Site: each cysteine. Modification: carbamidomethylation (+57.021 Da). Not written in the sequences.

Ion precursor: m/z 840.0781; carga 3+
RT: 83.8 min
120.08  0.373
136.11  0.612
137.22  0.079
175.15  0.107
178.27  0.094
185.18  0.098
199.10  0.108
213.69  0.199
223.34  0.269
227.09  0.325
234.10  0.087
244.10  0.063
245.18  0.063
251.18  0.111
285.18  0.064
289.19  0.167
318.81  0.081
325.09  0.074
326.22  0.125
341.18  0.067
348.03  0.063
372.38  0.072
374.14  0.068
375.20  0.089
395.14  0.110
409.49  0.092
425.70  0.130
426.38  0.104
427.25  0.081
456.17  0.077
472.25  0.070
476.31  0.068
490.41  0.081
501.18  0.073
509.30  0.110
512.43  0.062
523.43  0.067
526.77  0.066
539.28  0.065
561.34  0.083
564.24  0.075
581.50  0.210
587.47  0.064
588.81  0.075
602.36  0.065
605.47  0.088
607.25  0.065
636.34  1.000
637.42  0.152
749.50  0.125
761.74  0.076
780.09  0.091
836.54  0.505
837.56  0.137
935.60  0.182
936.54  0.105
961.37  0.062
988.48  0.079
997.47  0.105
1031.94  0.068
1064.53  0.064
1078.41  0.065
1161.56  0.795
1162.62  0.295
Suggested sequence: YSDN(deam)GSTLSAVNFPEVSLPLHGGR
Estimated probability: 0.90
Not ruled out: YSDNGSTLSAVN(deam)FPEVSLPLHGGR - 0.05
Calculated mass: 2517.2136 Da
Mass error: -0.4 ppm
Intensity explained: 61%
Neutral mass: 2517.212 Da
Identified fragments (best match): 175.15 [y1 +R]; 289.19 [y3 +GG]; 426.38 [y4 +H]; 213.69 [y4(2+)]; 539.28 [y5 +L]; 636.34 [y6 +P]; 318.81 [y6(2+)]; 749.50 [y7 +L]; 375.20 [y7(2+)]; 836.54 [y8 +S]; 935.60 [y9 +V]; 1064.53 [y10 +E]; 1161.56 [y11 +P]; 581.50 [y11(2+)]; 761.74 [y14(2+) +VNF]; 251.18 [b2 +YS]; 997.47 [b10]; 607.25 [b6-18]; 120.08 [imm. F]; 136.11 [imm. Y]; 637.42 [y6 M+1]; 837.56 [y8 M+1]; 936.54 [y9 M+1]; 1162.62 [y11 M+1]

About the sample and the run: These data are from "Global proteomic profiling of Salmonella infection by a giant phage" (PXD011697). Recorded for this sample: organism: Salmonella enterica serovar Typhimurium; material: cells; medium: M9CA medium with glucose. The peptides come from proteins digested with trypsin. For these measurements the instrument was Orbitrap Fusion Lumos. Expect fragment mass errors of up to 0.5 m/z.